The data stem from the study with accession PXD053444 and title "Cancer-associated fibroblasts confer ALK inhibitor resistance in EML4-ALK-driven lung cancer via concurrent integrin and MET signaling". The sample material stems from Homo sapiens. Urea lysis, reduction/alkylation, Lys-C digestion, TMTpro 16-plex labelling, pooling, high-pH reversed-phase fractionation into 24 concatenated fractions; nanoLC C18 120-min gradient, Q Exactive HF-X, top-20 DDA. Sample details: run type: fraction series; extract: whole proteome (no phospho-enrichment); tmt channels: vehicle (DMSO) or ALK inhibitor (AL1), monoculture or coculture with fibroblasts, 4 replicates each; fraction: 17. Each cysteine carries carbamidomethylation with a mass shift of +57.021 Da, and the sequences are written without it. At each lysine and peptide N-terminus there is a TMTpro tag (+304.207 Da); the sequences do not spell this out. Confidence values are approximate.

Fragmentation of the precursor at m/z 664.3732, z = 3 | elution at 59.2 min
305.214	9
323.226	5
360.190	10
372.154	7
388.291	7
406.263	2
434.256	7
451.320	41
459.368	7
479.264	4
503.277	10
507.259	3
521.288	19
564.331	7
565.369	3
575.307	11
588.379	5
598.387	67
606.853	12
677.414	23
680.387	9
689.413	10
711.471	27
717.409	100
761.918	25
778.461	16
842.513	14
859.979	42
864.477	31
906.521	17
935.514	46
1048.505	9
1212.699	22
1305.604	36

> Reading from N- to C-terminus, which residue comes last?
Lysine, written K.

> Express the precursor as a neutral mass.
1990.098 Da, found by subtracting 1.00728 from the m/z and multiplying the difference by 3.

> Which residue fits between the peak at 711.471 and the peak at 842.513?
Gap 131.042: methionine (M), residue mass 131.040.

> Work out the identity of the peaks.
451.320: y1 +K, 598.387: y2 +F, 711.471: y3 +I, 842.513: y4 +M, 406.263: b1 +T, 564.331: b3 +GT, 677.414: b4 +L, 778.461: b5 +T, 906.521: b6 +Q, 372.154: internal-QNE, 305.214: tag ion

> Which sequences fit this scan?
TGTLTQNEMIFK
Match probability: 99%

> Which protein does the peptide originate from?
Probable phospholipid-transporting ATPase IIA (ATP9A, O75110), residues 393 to 404; the same sequence is also encoded elsewhere (other genes: 1).

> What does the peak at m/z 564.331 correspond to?
The signal at m/z 564.331 corresponds to b3, namely the first 3 residues (TGT), charge 1+.

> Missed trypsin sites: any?
No missed sites.

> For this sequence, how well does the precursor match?
Computed m/z 664.3758, giving -3.8 ppm error.